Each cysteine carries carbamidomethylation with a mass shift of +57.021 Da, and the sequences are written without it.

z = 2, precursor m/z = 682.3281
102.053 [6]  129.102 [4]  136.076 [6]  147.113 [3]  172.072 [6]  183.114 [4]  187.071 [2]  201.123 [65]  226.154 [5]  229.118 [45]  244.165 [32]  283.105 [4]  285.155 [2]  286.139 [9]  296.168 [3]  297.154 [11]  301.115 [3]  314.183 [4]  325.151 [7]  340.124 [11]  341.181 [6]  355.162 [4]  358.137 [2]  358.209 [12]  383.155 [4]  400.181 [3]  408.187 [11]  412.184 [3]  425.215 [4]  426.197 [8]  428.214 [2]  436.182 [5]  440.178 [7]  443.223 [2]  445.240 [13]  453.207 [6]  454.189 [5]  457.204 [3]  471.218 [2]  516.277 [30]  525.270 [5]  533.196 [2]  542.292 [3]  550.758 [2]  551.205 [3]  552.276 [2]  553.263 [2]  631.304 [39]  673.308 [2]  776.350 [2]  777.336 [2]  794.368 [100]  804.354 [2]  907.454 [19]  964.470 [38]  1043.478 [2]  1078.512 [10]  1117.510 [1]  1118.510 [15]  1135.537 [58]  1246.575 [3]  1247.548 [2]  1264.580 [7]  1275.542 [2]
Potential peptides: {"VEGNGLYDASNPK": 0.99}
Mods: none | Molecular formula: C58H90N16O22 | Calculated mass: 1362.6416 Da | Precursor error: +0.1 ppm | Explained intensity: 83% | Bonds covered: 12 of 12 | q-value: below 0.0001 | Protein: Calcineurin-like phosphoesterase domain-containing protein (SMACR_01344, A0A8S8ZXE6) | Location: 95-107 | Residues the ladder does not order: none
Peaks accounted for: 794.368 (y7), 201.123 (a2), 1135.537 (y11), 229.118 (b2), 631.304 (y6), 964.470 (y9), 244.165 (y2), 516.277 (y5), 907.454 (y8), 1118.510 (y11-NH3), 445.240 (y4), 358.209 (y3), 1078.512 (y10), 286.139 (b3), 440.178 (b5-NH3), 1264.580 (y12), 341.181 (y3-NH3), 136.076 (Imm-Y), 172.072 (GN internal), 226.154 (y2-H2O), 283.105 (EGN-H2O internal), 129.102 (y1-H2O), 383.155 (b4-NH3), 1246.575 (y12-H2O), 400.181 (b4), 457.204 (b5), 301.115 (EGN internal), 147.113 (y1), 552.276 (b6-H2O), 1247.548 (y12-NH3), 777.336 (y7-NH3), 358.137 (EGNG internal), 553.263 (b6-NH3), 285.155 (NGL internal), 776.350 (y7-H2O), 428.214 (y4-NH3), 187.071 (EG internal)

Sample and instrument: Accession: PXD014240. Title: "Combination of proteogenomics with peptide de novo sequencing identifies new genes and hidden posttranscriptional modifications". Sample organism: Sordaria macrospora. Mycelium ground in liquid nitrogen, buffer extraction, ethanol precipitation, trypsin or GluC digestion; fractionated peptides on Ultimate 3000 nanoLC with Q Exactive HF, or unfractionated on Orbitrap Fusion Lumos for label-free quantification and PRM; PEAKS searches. The sample: strain: R19027 (wild type); genotype: wild type; genome: PRJNA391581; material: mycelium; time: 7 days; medium: BMM liquid medium; method: trypsin digestion, pH 8. The proteins had been digested by trypsin.